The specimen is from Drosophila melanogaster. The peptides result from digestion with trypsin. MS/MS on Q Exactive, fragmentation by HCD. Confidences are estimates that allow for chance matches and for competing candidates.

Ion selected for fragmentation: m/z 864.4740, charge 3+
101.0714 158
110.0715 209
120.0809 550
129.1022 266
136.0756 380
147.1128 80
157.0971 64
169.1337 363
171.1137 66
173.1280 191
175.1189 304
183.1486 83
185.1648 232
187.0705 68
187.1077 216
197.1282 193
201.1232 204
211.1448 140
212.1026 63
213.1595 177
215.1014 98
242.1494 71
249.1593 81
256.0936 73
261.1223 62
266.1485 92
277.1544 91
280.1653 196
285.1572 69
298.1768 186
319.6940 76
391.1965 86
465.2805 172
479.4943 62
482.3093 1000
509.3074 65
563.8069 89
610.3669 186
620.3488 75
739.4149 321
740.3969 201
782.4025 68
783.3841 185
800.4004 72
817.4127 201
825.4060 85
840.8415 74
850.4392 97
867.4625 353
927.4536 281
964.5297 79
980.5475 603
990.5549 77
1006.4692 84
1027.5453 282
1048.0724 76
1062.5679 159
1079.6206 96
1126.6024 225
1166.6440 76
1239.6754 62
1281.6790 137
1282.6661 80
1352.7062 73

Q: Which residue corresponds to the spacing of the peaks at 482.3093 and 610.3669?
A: A residue mass of 128.0586, that of glutamine (Q), matches the observed gap of 128.0576.

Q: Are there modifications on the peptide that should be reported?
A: Nope.

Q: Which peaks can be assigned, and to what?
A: y1 +R at 175.1189 | y4 +PPL at 482.3093 | y5 +Q at 610.3669 | y6 +E at 739.4149 | y7 +Q at 867.4625 | y8 +L at 980.5475 | y9 +V at 1079.6206 | y10 +S at 1166.6440 | y11 +D at 1281.6790 | y12 +A at 1352.7062 | y18++ at 990.5549 | b2 +VL at 213.1595 | b8 at 800.4004 | b10 +LN at 1027.5453 | b11 +V at 1126.6024 | b12 +L at 1239.6754 | y7-NH3 at 850.4392 | b5-H2O at 465.2805 | b8-H2O at 782.4025 | b8-NH3 at 783.3841 | a2 at 185.1648 | int LG at 171.1137 | int PL-CO at 183.1486 | int AD at 187.0705 | int SV at 187.1077 | int PL at 211.1448 | int LQ at 242.1494 | int LGN at 285.1572 | imm. Q at 101.0714

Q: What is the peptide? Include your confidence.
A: VLGNVESTLNVLADSVLQEQPPLR (confidence 0.99)